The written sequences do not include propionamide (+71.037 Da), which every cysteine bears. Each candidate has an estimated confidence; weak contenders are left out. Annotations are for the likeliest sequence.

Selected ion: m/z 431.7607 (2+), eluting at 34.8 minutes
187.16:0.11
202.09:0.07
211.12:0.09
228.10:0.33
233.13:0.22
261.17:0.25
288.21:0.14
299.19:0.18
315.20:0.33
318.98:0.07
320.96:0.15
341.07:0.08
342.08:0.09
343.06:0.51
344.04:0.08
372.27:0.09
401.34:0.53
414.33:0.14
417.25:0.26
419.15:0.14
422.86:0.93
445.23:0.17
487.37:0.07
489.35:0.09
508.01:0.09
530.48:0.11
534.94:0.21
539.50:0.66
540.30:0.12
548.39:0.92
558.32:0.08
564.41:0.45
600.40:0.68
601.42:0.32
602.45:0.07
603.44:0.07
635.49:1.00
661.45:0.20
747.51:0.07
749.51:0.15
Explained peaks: 635.49 y5; 422.86 precursor-H2O(2+); 401.34 y3; 564.41 y4; 228.10 b2; 299.19 b3; 445.23 b4-NH3; 749.51 y6; 288.21 y2; 211.12 b2-NH3; 558.32 b5-NH3
Candidates: {"LNAYIIR": 0.99}
Formula: C40H67N11O10 | Error: -0.5 ppm | Stretches of unproven order: I6-R7

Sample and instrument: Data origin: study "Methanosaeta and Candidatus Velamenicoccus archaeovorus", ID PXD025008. Proteins were digested with trypsin. Recorded with CID fragmentation (instrument: LTQ Orbitrap Velos). The fragment scans are low resolution (about ±0.5 m/z).